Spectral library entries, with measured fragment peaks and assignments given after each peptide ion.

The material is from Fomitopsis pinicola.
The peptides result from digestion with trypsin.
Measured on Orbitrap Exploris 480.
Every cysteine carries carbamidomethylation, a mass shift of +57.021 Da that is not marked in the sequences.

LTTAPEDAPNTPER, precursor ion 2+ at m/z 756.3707
142.1227	36	?
145.0969	43	?
175.1192	52	y1
185.0921	49	?
187.1441	85	a2
197.1284	132	b2-H2O
199.1088	36	internal-TP
215.1391	115	b2
226.5328	177	?
226.5652	256	?
227.1027	63	internal-PE
240.0993	33	?
256.1310	48	?
280.1656	134	?
298.1762	377	b3-H2O
316.1878	76	b3
323.2064	50	?
342.1318	106	internal-PED
351.2023	37	?
369.2137	119	b4-H2O
393.0616	32	?
401.2134	79	y3
413.1678	109	internal-APED
563.2638	273	y10^2
713.3564	354	y6
784.3920	330	y7
899.4114	171	y8
900.4267	93	?
1028.4771	162	y9
1125.5167	999	y10
1128.5063	50	?
1196.5681	71	y11
1197.5546	52	?
1297.6067	99	y12
Posterior probability: 0.99

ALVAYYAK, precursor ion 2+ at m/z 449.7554
120.0806	204	?
127.9081	37	?
129.1024	178	y1-H2O
130.0654	59	?
130.0870	69	y1-NH3
136.0760	335	immonium Y
143.1179	46	internal-VA-CO
147.1127	149	y1
151.0415	42	?
157.1336	999	a2
171.1124	48	internal-VA
175.0868	41	?
175.1189	133	?
185.1287	388	b2
185.1649	77	?
207.1145	68	internal-AY-CO
218.1497	227	y2
226.5382	339	?
226.5704	180	?
234.1252	66	?
235.1082	105	internal-AY
299.1410	109	?
334.1766	175	internal-VAY
361.0247	110	?
363.0242	217	?
381.2152	276	y3
398.1708	146	internal-AYY
407.6974	51	?
408.2012	105	?
467.8434	73	?
492.2470	41	?
492.7422	67	?
544.2778	171	y4
550.2861	45	?
615.3132	316	y5
679.3302	72	?
693.0002	45	?
714.3799	317	y6
841.1356	45	?
Posterior probability: 0.99

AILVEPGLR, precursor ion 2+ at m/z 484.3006
120.0810	101	?
129.1025	101	?
136.0756	889	?
136.0876	74	?
157.1337	250	a2
175.1188	261	y1
185.1288	156	b2
185.1652	72	?
199.1814	164	?
226.5508	999	?
229.1201	68	?
244.1674	83	?
249.1610	169	?
253.0936	86	?
278.0325	67	?
295.4801	62	?
325.7189	76	?
420.7423	73	?
425.2499	72	y4-NH3
442.2776	169	y4
571.3220	143	y5
586.7952	87	?
588.3889	69	?
670.3918	105	y6
702.4152	66	?
703.4163	144	?
740.3966	89	?
783.4703	316	y7
784.4579	85	?
Posterior probability: 0.99

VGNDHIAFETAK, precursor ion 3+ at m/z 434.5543
120.0810	101	immonium F
123.1682	22	?
129.1022	321	a2
130.0862	93	y1-NH3
136.0759	28	?
147.1122	245	y1
157.0980	32	b2
157.1334	999	?
157.1498	49	?
175.1189	153	?
176.0194	67	?
178.0534	64	?
185.1290	280	?
185.1639	200	?
186.1250	54	?
201.1231	339	y2-NH3
206.0302	454	?
210.9506	65	?
212.0416	63	?
213.0874	28	?
213.1606	66	?
218.1499	59	y2
224.0400	225	?
226.1554	104	?
226.5314	124	?
226.5632	241	?
229.1176	271	?
231.0968	62	?
241.0820	24	?
244.1653	509	?
259.0930	34	?
290.8157	22	?
297.1565	26	?
305.1621	31	?
319.2008	50	y3
337.8351	23	?
339.8215	26	?
345.2141	78	?
357.8739	88	?
397.1611	26	?
412.1828	26	?
415.8479	26	?
416.2610	34	?
424.1554	64	?
430.1886	28	?
440.2732	23	?
444.2456	72	?
451.8621	31	?
458.2970	72	?
491.2569	33	?
499.7604	289	?
499.8438	32	?
508.7674	138	?
509.2625	141	?
513.2318	41	?
515.2811	41	?
516.2758	30	?
523.2231	41	b5
537.2438	64	?
541.2277	32	?
543.2802	30	?
558.3023	255	?
573.3255	72	?
574.3206	29	?
593.2870	48	y11-NH3^2
596.3186	27	?
599.3141	26	?
601.7952	146	y11^2
608.2812	36	?
614.8431	33	?
615.3334	27	?
626.3083	26	?
644.3211	77	?
658.3073	49	?
666.3463	119	y6
672.3206	36	?
701.4158	38	?
713.0607	26	?
737.3361	28	?
755.3591	87	?
756.3527	31	?
758.4416	176	?
771.3897	61	?
773.3734	36	?
779.4290	89	y7
869.4705	50	?
872.4352	57	?
873.4151	31	?
887.4832	260	?
998.5252	29	?
1016.5134	144	?
1017.5330	97	?
1018.5130	35	?
Posterior probability: 0.99